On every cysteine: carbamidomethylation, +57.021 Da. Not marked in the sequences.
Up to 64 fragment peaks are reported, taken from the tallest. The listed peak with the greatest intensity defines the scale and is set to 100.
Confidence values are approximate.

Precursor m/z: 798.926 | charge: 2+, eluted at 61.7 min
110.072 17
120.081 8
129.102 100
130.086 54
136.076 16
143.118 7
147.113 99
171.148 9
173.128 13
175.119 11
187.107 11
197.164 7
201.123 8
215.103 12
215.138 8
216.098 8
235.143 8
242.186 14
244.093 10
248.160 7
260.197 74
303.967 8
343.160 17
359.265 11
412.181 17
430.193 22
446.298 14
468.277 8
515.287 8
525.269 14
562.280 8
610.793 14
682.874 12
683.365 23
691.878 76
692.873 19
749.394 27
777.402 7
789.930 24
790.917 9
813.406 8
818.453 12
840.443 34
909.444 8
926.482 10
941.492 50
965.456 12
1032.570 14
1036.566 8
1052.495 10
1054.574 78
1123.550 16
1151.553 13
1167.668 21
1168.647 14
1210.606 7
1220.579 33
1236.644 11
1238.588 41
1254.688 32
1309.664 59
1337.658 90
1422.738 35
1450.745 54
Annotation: y1 147.113 | y2 260.197 | y3 359.265 | y4 446.298 | y8 840.443 | y9 941.492 | y10 1054.574 | y11 1167.668 | y12 1254.688 | y13^2+ 691.878 | y14^2+ 749.394 | b2 215.103 | b3 343.160 | b4 430.193 | b9 965.456 | b10 1052.495 | b11 1151.553 | b12 1238.588 | b13 1337.658 | b14 1450.745 | y1-18 129.102 | y1-17 130.086 | y2-18 242.186 | y10-18 1036.566 | y13-18^2+ 682.874 | y13-17^2+ 683.365 | b4-18 412.181 | b5-18 525.269 | b12-18 1220.579 | a2 187.107 | a13 1309.664 | a14 1422.738 | prec-18^2+ 789.930 | SI-28 internal 173.128 | SI internal 201.123 | LT internal 215.138 | QS internal 216.098 | DQ internal 244.093
Best match: VDQSILTGESVSVIK and a sodium ion in place of a proton (+21.982 Da), position not fixed by the fragments (probable)
Measured neutral mass: 1595.837 Da

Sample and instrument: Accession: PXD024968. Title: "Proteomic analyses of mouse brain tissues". Species of origin: Mus musculus. The digesting enzyme was trypsin. Fragmentation was carried out by HCD, with Q Exactive HF as the instrument.